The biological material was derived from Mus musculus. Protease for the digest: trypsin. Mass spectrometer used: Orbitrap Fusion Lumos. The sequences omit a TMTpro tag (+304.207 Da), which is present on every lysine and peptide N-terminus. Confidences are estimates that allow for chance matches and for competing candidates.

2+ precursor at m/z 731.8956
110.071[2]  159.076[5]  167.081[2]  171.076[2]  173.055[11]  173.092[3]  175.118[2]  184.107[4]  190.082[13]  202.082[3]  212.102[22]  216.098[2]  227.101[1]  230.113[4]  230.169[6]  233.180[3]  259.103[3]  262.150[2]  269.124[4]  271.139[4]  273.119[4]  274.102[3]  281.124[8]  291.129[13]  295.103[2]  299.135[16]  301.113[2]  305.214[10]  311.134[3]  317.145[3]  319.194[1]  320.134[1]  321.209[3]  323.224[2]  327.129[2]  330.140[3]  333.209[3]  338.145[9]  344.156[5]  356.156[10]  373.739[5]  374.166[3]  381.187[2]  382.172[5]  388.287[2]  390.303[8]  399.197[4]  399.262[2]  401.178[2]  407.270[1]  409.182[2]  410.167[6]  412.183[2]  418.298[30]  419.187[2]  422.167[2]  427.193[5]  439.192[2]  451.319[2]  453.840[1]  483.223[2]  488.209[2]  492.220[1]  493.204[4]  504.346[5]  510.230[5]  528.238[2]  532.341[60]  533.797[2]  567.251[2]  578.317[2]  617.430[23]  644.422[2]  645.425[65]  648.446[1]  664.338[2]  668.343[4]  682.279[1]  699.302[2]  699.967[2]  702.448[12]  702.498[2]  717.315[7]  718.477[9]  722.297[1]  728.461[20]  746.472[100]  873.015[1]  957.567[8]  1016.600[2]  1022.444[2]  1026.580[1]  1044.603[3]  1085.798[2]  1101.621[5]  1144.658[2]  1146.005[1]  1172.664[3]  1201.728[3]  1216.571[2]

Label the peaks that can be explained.
190.082: y(2) +GN
291.129: y(3) +T
419.187: y(5) +GA
717.315: y(8) +PNS
418.298: b(1) +L
532.341: b(2) +N
645.425: b(3) +I
746.472: b(4) +T
957.567: b(6) +PN
1044.603: b(7) +S
1101.621: b(8) +G
1172.664: b(9) +A
173.055: y(2)-NH3
273.119: y(3)-H2O
274.102: y(3)-NH3
344.156: y(4)-H2O
401.178: y(5)-H2O
488.209: y(6)-H2O
699.302: y(8)-H2O
728.461: b(4)-H2O
1026.580: b(7)-H2O
390.303: a(1)
504.346: a(2)
617.430: a(3)
718.477: a(4)
1016.600: a(7)
1144.658: a(9)
159.076: internal-TG
173.092: internal-AT
184.107: internal-PN-CO
202.082: internal-NS
212.102: internal-PN
216.098: internal-SGA
230.113: internal-GAT
259.103: internal-NSG
281.124: internal-PNS-H2O
299.135: internal-PNS
317.145: internal-SGAT
330.140: internal-NSGA
356.156: internal-PNSG
427.193: internal-PNSGA
528.238: internal-PNSGAT
305.214: intact tag

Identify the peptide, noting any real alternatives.
1. LNITPNSGATGN [99%]

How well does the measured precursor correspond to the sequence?
Compared with the calculated m/z (731.8947), the error amounts to +1.3 ppm.

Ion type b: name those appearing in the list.
b1, b2, b3, b4, b6, b7, b8 and b9.

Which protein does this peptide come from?
Protein NDRG1 (Ndrg1, Q62433), residues 372 to 383.